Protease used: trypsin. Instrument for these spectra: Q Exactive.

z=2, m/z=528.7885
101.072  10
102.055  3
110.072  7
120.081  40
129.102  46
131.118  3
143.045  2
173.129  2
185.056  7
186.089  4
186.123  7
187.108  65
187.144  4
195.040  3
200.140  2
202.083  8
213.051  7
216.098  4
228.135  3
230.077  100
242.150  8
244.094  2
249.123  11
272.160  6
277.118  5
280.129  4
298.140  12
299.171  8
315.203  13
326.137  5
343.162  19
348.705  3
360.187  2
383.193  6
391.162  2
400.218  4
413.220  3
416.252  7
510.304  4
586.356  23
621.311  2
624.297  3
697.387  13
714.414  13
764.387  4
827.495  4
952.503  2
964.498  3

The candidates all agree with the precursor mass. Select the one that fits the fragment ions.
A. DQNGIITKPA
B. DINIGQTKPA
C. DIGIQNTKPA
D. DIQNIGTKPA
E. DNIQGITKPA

E fits best. Matched fragment ions of the b and y series: 4 for A, 5 for B, 3 for C, 4 for D and 8 for E.

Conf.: 0.99
Assignments: imm(Q) at 101.072, internal QG at 186.089, y2 at 187.108, internal NI-CO at 200.140, a2 at 202.083, b2-NH3 at 213.051, internal NI at 228.135, b2 at 230.077, internal IQ at 242.150, internal GIT at 272.160, internal IQG at 299.171, y3 at 315.203, b3-NH3 at 326.137, b3 at 343.162, y7-H2O^2 at 348.705, internal QGIT at 400.218, y4 at 416.252, y6 at 586.356, b6-NH3 at 624.297, y7-NH3 at 697.387, y7 at 714.414, y8 at 827.495